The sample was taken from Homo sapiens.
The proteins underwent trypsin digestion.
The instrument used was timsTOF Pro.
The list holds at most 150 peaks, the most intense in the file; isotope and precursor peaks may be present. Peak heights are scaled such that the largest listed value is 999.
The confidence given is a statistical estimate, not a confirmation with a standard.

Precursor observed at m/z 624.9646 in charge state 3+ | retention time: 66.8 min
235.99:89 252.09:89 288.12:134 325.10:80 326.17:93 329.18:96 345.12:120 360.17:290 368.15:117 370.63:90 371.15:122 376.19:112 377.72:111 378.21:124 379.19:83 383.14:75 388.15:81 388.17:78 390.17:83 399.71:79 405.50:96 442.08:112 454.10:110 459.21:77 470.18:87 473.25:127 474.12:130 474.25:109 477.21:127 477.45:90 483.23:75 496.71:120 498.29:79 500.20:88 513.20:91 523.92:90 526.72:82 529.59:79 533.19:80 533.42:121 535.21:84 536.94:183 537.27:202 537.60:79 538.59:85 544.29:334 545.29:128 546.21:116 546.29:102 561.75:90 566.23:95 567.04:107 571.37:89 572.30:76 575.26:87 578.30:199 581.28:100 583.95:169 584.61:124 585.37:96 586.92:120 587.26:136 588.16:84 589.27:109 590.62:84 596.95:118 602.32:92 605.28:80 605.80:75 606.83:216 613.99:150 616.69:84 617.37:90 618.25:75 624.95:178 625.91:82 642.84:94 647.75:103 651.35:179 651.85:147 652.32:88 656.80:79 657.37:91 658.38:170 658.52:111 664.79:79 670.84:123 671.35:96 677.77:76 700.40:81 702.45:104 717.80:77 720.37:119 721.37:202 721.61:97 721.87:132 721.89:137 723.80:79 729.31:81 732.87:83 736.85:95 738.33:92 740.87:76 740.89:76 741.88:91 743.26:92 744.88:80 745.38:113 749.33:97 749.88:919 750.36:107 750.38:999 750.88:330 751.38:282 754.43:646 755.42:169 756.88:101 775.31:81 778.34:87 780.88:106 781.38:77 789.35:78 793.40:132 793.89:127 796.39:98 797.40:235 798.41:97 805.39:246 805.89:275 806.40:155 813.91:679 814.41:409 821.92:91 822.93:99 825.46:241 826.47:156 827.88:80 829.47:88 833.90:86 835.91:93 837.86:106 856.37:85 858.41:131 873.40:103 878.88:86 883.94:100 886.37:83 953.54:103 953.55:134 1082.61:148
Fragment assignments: y3 (360.17); y4 (473.25); y5 (544.29); y6 (657.37); y6^2 (329.18); y7 (754.43); y7^2 (377.72); y8 (825.46); y9 (953.55); y10 (1082.61); y12^2 (670.84); y13^2 (721.37); y14^2 (749.88); y15^2 (813.91); y14-H2O^2 (740.87); y15-NH3^2 (805.39); b12-NH3^2 (656.80); internal GTE (288.12); y5 iso1 (545.29); y12^2 iso1 (671.35); y13^2 iso1 (721.87); y7 iso1 (755.42); y15-NH3^2 iso1 (805.89); y15^2 iso1 (814.41)
Peptide call: DMQGTEEEKAPLALFGH
Match probability: 99%
Elemental formula: C81H125N21O28S; Bonds covered: 12 of 16; Species: Homo sapiens; Measured neutral mass: 1871.872 Da; Termini: one end was not made by the enzyme; Residues whose order the peaks leave open: D1-M2, F15-H17